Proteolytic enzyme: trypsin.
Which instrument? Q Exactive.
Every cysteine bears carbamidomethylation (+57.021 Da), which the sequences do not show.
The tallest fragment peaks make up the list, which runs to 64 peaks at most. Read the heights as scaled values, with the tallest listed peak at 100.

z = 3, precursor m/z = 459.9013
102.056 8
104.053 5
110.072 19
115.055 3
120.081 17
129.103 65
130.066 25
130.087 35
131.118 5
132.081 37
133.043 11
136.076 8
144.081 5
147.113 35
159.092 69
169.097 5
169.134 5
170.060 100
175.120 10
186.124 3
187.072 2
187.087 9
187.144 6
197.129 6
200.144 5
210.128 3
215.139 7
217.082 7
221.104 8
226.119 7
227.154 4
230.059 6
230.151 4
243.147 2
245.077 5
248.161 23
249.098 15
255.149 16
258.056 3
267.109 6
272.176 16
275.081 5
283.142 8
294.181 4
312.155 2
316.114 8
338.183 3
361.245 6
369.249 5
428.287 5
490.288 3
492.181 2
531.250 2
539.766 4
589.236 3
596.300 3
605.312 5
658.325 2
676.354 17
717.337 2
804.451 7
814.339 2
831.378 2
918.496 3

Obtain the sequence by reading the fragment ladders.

The precursor at m/z 459.9013, charge 3+, has a neutral mass of 1376.682 Da.

y ladder as read from the C-terminus, with water plus a proton (19.018) as the base:
y1 147.113: +128.095 = K
y2 248.161: +101.048 = T
y3 361.245: +113.084 = L/I
y4 490.288: +129.043 = E
y5 605.312: +115.024 = D
y6 676.354: +71.042 = A
y7 804.451: +128.097 = K
y8 918.496: +114.045 = N
Intact peptide (MH+) less the final y ion: 459.19 = residues not identified by this step

These singly charged ions give only part of the sequence: <459.19>NKADELTK. Read L as L or I.

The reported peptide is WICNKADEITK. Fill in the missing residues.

The gap of 459.19 is WIC[Carbamidomethyl], calculated 459.194.
Whole peptide: calculated 1376.676 Da, measured 1376.682.

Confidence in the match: very strong
Fragment annotation:
102.056 → imm(E)
129.103 → y1-H2O
130.087 → y1-NH3
133.043 → imm(C(cam))
147.113 → y1
159.092 → imm(W)
230.151 → y2-H2O
248.161 → y2
272.176 → a2
316.114 → int ADE
361.245 → y3
490.288 → y4
531.250 → y9-NH3++
539.766 → y9++
596.300 → y10++
605.312 → y5
676.354 → y6
804.451 → y7
918.496 → y8